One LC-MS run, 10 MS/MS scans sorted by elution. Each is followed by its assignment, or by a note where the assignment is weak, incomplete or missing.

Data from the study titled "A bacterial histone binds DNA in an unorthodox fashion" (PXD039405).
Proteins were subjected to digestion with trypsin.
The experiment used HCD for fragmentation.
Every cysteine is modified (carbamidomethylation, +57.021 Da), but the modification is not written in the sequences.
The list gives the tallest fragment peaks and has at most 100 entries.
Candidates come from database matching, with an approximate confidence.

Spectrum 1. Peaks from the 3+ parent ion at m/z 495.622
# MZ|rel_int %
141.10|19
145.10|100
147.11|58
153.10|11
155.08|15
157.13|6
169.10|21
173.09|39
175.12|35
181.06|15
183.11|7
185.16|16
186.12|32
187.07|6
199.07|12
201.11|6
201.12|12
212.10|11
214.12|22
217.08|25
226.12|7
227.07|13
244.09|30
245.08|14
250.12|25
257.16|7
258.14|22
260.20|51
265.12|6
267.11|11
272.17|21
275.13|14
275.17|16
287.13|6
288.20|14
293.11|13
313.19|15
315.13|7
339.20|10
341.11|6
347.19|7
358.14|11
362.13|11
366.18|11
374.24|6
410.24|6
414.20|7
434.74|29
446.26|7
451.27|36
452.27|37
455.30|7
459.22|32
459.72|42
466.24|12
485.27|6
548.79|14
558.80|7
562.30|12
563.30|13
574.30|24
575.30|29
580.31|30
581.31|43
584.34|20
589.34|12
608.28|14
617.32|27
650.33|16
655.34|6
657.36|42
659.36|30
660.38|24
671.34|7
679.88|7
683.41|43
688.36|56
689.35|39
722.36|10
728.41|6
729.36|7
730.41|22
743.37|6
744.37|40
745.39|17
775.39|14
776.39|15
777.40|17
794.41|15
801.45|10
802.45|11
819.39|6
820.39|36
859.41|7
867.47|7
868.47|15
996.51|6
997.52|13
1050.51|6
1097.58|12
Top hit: KVQVEVLADQVQK as its M+1 isotope
Probability correct: 99%
PTMs: none
Monoisotopic mass: 1482.8406 Da
Peak identities: 147.11 is y1, 257.16 is y2-18, 258.14 is y2-17, 275.17 is y2, 339.20 is b3-17, 374.24 is y3, 455.30 is b4, 485.27 is y4-17, 584.34 is b5, 617.32 is y5, 660.38 is b12-18^2, 671.34 is y6-17, 683.41 is b6, 688.36 is y6, 801.45 is y7, 802.45 is y7+i

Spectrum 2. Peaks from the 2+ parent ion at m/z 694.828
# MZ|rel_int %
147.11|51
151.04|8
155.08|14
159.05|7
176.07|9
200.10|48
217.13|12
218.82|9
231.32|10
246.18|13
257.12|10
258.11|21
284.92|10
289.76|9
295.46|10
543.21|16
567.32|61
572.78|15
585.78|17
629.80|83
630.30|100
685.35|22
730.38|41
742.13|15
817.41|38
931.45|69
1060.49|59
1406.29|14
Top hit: AGAQENSYSSFVK as its M+1 isotope
Probability correct: 99%
PTMs: none
Monoisotopic mass: 1386.6416 Da
Peak identities: 147.11 is y1, 200.10 is b3, 246.18 is y2, 257.12 is internal-GAQ, 258.11 is internal-QE, 567.32 is y5, 585.78 is y10-18^2, 630.30 is y11^2, 730.38 is y6, 817.41 is y7, 931.45 is y8, 1060.49 is y9

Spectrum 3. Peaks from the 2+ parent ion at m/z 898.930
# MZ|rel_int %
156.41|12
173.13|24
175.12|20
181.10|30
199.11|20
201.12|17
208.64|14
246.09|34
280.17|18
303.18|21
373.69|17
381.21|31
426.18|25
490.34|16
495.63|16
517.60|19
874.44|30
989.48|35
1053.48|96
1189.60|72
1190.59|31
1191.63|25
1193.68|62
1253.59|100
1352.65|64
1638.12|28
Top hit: MNPTVTVDNM[Oxidation]NFIQR as its M+1 isotope
Probability correct: 90%
PTMs: oxidation on M10
Monoisotopic mass: 1794.8393 Da
Peak identities: 173.13 is internal-TV-28, 175.12 is y1, 181.10 is internal-PT-18, 199.11 is internal-PT, 201.12 is internal-TV, 246.09 is b2, 303.18 is y2, 426.18 is b4-18, 989.48 is y8-64, 1053.48 is y8, 1189.60 is y10-64, 1253.59 is y10, 1352.65 is y11

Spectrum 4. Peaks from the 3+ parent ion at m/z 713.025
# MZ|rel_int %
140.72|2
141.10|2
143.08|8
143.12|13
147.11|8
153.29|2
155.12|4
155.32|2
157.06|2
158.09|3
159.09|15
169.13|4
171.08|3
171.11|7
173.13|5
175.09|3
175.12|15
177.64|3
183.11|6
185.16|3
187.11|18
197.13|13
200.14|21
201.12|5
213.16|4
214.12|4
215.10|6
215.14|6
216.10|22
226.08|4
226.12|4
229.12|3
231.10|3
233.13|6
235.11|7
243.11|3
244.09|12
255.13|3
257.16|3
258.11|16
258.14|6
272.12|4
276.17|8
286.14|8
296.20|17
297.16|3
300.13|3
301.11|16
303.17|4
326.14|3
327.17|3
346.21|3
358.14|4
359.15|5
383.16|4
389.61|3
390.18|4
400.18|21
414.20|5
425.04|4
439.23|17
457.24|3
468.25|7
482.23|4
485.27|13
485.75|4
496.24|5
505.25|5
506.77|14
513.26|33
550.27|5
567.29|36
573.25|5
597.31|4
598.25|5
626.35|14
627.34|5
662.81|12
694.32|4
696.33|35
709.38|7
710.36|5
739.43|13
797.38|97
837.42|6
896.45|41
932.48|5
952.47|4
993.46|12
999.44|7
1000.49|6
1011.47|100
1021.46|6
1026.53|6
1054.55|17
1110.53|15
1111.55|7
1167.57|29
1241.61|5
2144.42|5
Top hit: IGDQVLTNQGVDVTEQYTR as its M+1 isotope
Probability correct: 99%
PTMs: none
Monoisotopic mass: 2135.0495 Da
Peak identities: 143.12 is a2, 158.09 is y1-17, 171.11 is b2, 173.13 is internal-VT-28, 175.12 is y1, 183.11 is internal-VT-18, 185.16 is internal-VL-28, 187.11 is internal-VD-28, 197.13 is internal-LT-18, 201.12 is internal-VT, 213.16 is internal-VL, 215.10 is internal-VD, 215.14 is internal-LT, 216.10 is internal-TN, 231.10 is internal-TE, 243.11 is internal-NQ, 244.09 is internal-DQ, 258.11 is internal-EQ, 258.14 is a3, 272.12 is internal-GVD, 276.17 is y2, 286.14 is b3, 300.13 is internal-NQG, 301.11 is internal-GDQ, 359.15 is internal-TEQ, 390.18 is y6-18^2, 400.18 is internal-GDQV, 414.20 is b4, 439.23 is y3, 457.24 is internal-LTNQ, 485.27 is a5, 496.24 is b5-17, 513.26 is b5, 550.27 is y4-17, 567.29 is y4, 626.35 is b6, 696.33 is y5, 709.38 is b7-18, 710.36 is b7-17, 797.38 is y6, 896.45 is y7, 952.47 is b9-17, 993.46 is y8-18, 1011.47 is y8, 1026.53 is b10, 1110.53 is y9, 1167.57 is y10

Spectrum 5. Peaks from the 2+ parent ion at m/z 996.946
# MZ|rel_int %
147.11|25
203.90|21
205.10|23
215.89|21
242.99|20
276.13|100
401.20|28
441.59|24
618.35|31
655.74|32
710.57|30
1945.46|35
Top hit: GFAFVEM[Oxidation]SSDSEATAAIDK as its M+1 isotope
Probability correct: 60%
Other candidates: none of these 40%
Peak identities: 147.11 is y1, 205.10 is b2, 276.13 is b3, 618.35 is y6

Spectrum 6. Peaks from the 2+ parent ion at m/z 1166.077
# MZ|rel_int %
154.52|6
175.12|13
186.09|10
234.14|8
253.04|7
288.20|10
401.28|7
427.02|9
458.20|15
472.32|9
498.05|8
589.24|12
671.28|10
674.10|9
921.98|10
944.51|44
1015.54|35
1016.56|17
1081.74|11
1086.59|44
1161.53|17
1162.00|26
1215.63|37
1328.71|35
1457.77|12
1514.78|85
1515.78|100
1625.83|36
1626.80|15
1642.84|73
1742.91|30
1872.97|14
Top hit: NASGQMVQGEIEAASQQEAIIR as its M+1 isotope
Probability correct: 99%
PTMs: none
Monoisotopic mass: 2329.1332 Da
Peak identities: 175.12 is y1, 186.09 is b2, 288.20 is y2, 401.28 is y3, 458.20 is b5, 472.32 is y4, 589.24 is b6, 671.28 is b7-17, 944.51 is y8, 1015.54 is y9, 1086.59 is y10, 1215.63 is y11, 1328.71 is y12, 1457.77 is y13, 1514.78 is y14, 1515.78 is y14+i, 1625.83 is y15-17, 1642.84 is y15, 1872.97 is y17

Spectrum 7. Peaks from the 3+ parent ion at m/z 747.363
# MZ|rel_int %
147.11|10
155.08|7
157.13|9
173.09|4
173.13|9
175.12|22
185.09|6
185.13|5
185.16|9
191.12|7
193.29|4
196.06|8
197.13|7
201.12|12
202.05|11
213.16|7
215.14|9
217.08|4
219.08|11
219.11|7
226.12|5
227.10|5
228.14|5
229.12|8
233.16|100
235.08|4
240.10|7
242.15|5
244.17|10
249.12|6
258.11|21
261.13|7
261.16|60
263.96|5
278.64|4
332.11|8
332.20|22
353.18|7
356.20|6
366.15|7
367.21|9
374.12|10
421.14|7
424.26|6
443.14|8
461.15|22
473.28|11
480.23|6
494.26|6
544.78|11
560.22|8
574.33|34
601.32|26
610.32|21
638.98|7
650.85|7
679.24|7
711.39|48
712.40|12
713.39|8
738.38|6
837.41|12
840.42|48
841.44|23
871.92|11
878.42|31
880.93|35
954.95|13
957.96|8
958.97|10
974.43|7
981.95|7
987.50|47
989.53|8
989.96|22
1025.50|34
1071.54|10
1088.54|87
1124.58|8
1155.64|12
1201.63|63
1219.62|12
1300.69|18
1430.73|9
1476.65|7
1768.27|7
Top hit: IFAM[Oxidation]SDEEVLTFEHTALNR as its M+1 isotope
Probability correct: 99%
PTMs: oxidation on M4
Monoisotopic mass: 2238.0627 Da
Peak identities: 155.08 is internal-TA-18, 157.13 is internal-AL-28, 173.09 is internal-TA, 175.12 is y1, 185.13 is internal-AL, 185.16 is internal-VL-28, 191.12 is internal-FA-28, 197.13 is internal-LT-18, 201.12 is internal-EV-28, 213.16 is internal-VL, 215.14 is internal-LT, 219.08 is internal-AM[Oxidation], 219.11 is internal-FA, 228.14 is internal-LN, 229.12 is internal-EV, 233.16 is a2, 235.08 is internal-M[Oxidation]S, 249.12 is internal-TF, 261.16 is b2, 332.11 is internal-SDE, 332.20 is b3, 356.20 is y6^2, 366.15 is internal-FAM[Oxidation], 374.12 is internal-DEE, 421.14 is internal-AM[Oxidation]SD, 461.15 is internal-SDEE, 473.28 is y4, 494.26 is y8^2, 544.78 is y9^2, 574.33 is y5, 601.32 is y10^2, 650.85 is y11^2, 711.39 is y6, 837.41 is y14^2, 840.42 is y7, 871.92 is y15-18^2, 880.93 is y15^2, 957.96 is y17-64^2, 987.50 is y8, 989.96 is y17^2, 1088.54 is y9, 1201.63 is y10, 1300.69 is y11

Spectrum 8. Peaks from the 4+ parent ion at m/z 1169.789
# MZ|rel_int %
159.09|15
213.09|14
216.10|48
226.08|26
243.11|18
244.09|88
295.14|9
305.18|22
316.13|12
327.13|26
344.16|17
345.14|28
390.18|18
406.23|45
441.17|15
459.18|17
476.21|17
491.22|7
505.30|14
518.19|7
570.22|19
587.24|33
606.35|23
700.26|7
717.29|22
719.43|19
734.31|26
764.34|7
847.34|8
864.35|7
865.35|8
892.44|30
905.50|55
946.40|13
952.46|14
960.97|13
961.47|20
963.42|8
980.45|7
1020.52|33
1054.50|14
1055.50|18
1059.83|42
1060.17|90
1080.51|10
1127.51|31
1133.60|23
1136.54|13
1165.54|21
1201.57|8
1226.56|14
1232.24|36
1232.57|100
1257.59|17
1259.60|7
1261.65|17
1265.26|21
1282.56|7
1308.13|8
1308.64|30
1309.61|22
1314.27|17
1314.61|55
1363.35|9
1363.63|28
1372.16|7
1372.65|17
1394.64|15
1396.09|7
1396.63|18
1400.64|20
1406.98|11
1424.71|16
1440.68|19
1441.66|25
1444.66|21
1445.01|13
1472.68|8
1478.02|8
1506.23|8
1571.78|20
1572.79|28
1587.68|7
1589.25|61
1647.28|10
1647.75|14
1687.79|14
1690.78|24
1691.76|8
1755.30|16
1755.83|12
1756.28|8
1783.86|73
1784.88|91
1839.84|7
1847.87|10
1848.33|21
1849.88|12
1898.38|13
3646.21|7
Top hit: NETNQFFVWESDPAEHQTLEYSTHPDFYQIDGELTVTGTK as its M+2 isotope
Probability correct: 90%
Other candidates: NETNQFFVWESDPAEHQ[Deamidated]TLEYSTHPDFYQIDGELTVTGTK as its M+1 isotope 10%
The extra dalton could be deamidation or an isotope peak.
PTMs: none
Monoisotopic mass: 4673.1147 Da
Peak identities for the first candidate: 159.09 is imm W, 213.09 is internal-DP, 216.10 is a2, 226.08 is b2-18, 243.11 is internal-NQ, 244.09 is b2, 295.14 is internal-FF, 305.18 is y3, 316.13 is internal-WE, 327.13 is b3-18, 344.16 is internal-TNQ, 345.14 is b3, 390.18 is internal-NQF, 406.23 is y4, 441.17 is b4-18, 459.18 is b4, 491.22 is internal-TNQF, 505.30 is y5, 518.19 is internal-WESD, 570.22 is b5-17, 587.24 is b5, 606.35 is y6, 717.29 is b6-17, 719.43 is y7, 734.31 is b6, 864.35 is b7-17, 865.35 is b7-17+i, 892.44 is y16^2, 905.50 is y9, 952.46 is y17-17^2, 960.97 is y17^2, 961.47 is y17^2+i, 963.42 is b8-17, 980.45 is b8, 1020.52 is y10, 1059.83 is y28^3, 1060.17 is y28^3+i, 1133.60 is y11, 1136.54 is y20^2, 1232.24 is y32^3, 1232.57 is y32^3+i, 1257.59 is y22^2, 1261.65 is y12, 1265.26 is y33^3, 1308.13 is y23^2, 1308.64 is y23^2+i, 1314.27 is y34^3, 1314.61 is y34^3+i, 1363.63 is y24-17^2, 1372.16 is y24^2, 1424.71 is y13, 1440.68 is y25^2, 1571.78 is y14, 1572.79 is y14+i, 1589.25 is y28^2, 1783.86 is y16, 1784.88 is y16+i, 1847.87 is y32^2

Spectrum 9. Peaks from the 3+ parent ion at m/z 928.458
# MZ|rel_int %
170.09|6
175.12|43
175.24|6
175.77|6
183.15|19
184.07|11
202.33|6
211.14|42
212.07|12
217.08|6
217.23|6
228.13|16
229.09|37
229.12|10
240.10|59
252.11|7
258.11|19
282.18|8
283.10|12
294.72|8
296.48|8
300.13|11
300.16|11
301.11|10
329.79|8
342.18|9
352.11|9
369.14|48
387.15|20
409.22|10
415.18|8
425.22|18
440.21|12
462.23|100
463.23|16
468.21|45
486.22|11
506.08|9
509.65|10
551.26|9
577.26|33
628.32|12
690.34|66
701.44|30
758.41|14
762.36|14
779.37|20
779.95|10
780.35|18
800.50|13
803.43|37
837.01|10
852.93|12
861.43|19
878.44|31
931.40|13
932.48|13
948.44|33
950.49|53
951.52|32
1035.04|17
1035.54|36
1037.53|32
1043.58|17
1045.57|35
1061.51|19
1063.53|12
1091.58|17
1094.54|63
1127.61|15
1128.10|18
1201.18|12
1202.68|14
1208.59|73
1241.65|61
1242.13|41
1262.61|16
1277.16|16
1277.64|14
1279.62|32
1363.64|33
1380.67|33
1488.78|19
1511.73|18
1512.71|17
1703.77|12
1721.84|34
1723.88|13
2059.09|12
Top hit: EQEVYLGEIPLMTANGSFIIN[Deamidated]GTER as its M+1 isotope
Probability correct: 85%
Other candidates: none of these 15%
PTMs: deamidation on N21
Monoisotopic mass: 2781.3531 Da
Peak identities: 175.12 is y1, 183.15 is internal-IP-28, 211.14 is internal-IP, 229.12 is internal-EV, 240.10 is b2-18, 258.11 is b2, 300.16 is internal-LGE, 342.18 is internal-PLM, 369.14 is b3-18, 387.15 is b3, 462.23 is y4, 468.21 is b4-18, 486.22 is b4, 577.26 is y5, 690.34 is y6, 762.36 is b6, 803.43 is y7, 852.93 is y16-17^2, 861.43 is y16^2, 931.40 is b8-17, 932.48 is y8-18, 948.44 is b8, 950.49 is y8, 1037.53 is y9, 1061.51 is b9, 1094.54 is y10, 1208.59 is y11, 1262.61 is y12-17, 1279.62 is y12, 1363.64 is y13-17, 1380.67 is y13, 1511.73 is y14, 1721.84 is y16

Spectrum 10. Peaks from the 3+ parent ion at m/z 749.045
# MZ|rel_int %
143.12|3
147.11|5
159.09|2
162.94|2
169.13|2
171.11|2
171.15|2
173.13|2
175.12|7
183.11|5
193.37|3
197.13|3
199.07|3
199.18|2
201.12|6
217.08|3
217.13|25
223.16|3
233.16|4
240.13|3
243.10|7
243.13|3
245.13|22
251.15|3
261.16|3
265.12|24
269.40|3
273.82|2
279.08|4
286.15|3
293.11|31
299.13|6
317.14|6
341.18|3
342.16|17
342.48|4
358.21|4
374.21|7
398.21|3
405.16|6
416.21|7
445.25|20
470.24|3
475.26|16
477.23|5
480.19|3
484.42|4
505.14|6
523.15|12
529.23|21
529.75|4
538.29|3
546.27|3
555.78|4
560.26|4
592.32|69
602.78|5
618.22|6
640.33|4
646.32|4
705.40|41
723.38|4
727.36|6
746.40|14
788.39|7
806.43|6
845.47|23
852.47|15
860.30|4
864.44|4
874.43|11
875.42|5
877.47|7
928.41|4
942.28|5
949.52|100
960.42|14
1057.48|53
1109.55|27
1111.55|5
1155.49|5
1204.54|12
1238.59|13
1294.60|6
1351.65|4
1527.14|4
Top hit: ISASAVESFLECPFIFAAQR as its M+2 isotope
Probability correct: 99%
PTMs: only the fixed ones
Monoisotopic mass: 2242.1092 Da
Peak identities: 143.12 is internal-AV-28, 171.11 is internal-AV, 173.13 is a2, 175.12 is y1, 183.11 is b2-18, 199.07 is internal-ES-18, 201.12 is b2, 217.08 is internal-ES, 217.13 is internal-PF-28, 233.16 is internal-FL-28, 243.13 is internal-LE, 245.13 is internal-PF, 261.16 is internal-FL, 286.15 is y2-17, 317.14 is internal-SASA, 341.18 is b4-18, 358.21 is internal-PFI, 374.21 is y3, 405.16 is internal-CPF, 445.25 is y4, 475.26 is y8^2, 477.23 is internal-ESFL, 592.32 is y5, 640.33 is b7-18, 705.40 is y6, 727.36 is b8-18, 852.47 is y7, 874.43 is b9-18, 949.52 is y8, 1109.55 is y9, 1238.59 is y10, 1294.60 is b12